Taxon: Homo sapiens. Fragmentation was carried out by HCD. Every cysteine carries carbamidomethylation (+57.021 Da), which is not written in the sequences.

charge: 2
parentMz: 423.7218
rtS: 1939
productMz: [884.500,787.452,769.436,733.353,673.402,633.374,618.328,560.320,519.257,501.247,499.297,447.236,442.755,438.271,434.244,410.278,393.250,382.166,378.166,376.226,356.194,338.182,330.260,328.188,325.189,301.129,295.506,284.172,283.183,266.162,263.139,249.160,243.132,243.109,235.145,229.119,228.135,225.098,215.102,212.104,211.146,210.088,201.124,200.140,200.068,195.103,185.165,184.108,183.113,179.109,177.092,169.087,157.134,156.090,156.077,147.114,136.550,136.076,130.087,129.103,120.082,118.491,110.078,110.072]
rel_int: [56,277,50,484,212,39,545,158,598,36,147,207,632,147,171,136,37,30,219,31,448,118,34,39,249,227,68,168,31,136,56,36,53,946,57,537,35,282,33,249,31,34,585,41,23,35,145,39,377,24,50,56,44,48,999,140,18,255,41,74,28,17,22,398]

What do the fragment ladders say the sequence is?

Taking the precursor at m/z 423.7218 with its charge of 2+, we get a neutral mass of 845.429 Da.

y ions in order from the C-terminus, measured from water plus a proton (19.018):
y1 156.077: +137.059 = H
y2 243.109: +87.032 = S
y3 356.194: +113.085 = L/I
y4 519.257: +163.063 = Y
y5 618.328: +99.071 = V
y6 733.353: +115.025 = D
How far from the last y ion to MH+? 113.08 = L/I

b ladder as read from the N-terminus, with a proton (1.007) as the base:
b2 229.119: +228.112 = possibly D + L/I, or E + V, or M + P
b3 328.188: +99.069 = V

The matched sequence, LDVYLSH, has a theoretical mass of 845.428 Da. Note that the steps do not separate L from I.

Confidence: 99%
Peak annotations:
156.077: y1
243.109: y2
519.257: y4
201.124: a2
618.328: y5
229.119: b2
733.353: y6
356.194: y3
110.072: immonium H
225.098: y2-H2O
136.076: immonium Y
378.166: DVY internal
338.182: y3-H2O
235.145: VY-CO internal
263.139: VY internal
328.188: b3
501.247: y4-H2O
215.102: DV internal
376.226: VYL internal